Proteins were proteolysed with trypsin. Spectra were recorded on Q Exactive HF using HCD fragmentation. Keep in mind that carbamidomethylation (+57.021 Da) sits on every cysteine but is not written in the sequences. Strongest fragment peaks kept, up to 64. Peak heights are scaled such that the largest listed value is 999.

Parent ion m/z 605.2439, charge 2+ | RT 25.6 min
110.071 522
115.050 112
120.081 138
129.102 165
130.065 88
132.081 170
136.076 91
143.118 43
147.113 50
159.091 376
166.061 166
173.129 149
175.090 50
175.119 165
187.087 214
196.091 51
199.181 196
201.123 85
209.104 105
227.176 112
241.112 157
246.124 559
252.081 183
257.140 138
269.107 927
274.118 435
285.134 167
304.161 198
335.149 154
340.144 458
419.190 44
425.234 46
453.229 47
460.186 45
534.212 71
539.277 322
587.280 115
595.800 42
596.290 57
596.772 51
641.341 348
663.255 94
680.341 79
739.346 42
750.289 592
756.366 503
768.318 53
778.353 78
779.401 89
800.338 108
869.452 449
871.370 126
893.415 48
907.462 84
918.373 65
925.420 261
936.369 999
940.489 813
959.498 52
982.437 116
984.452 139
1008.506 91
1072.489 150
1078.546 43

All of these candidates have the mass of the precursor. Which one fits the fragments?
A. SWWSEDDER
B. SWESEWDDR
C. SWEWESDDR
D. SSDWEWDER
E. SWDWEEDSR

Which one? A, SWWSEDDER.

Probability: 0.99
Fragment ions:
W immonium 159.091
y1 175.119
a2 246.124
b2 274.118
y2 304.161
y3 419.190
y4 534.212
y5 663.255
y6 750.289
y7 936.369